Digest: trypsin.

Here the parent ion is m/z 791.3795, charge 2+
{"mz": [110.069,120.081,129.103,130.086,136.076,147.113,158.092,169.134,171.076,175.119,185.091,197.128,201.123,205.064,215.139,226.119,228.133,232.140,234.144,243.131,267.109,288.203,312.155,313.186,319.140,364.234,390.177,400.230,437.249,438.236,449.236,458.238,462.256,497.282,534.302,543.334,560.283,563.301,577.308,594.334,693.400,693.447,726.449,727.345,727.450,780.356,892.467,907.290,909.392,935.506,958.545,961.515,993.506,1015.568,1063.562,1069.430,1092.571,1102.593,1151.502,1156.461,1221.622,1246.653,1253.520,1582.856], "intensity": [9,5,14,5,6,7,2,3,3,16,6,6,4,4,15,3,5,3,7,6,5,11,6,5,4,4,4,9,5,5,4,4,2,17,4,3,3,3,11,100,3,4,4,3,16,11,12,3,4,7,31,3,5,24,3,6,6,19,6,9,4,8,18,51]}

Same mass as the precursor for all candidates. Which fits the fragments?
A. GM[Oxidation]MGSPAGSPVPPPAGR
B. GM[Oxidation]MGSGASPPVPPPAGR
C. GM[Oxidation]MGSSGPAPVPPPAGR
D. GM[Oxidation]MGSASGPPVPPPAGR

Option: C; peptide: GM[Oxidation]MGSSGPAPVPPPAGR. The number of matched b and y ions is 9 for A, 9 for B, 11 for C and 9 for D.

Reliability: good, 90%
Also possible: GMM[Oxidation]GSSGPAPVPPPAGR - speculative, 10%
Annotation under the best match: 158.092 y1-NH3 | 169.134 internal PV-CO | 175.119 y1 | 197.128 internal PV | 205.064 b2 | 226.119 internal GPA | 232.140 y2 | 400.230 y4 | 497.282 y5 | 577.308 y6-NH3 | 594.334 y6 | 693.400 y7 | 958.545 y10 | 1015.568 y11 | 1102.593 y12 | 1246.653 y14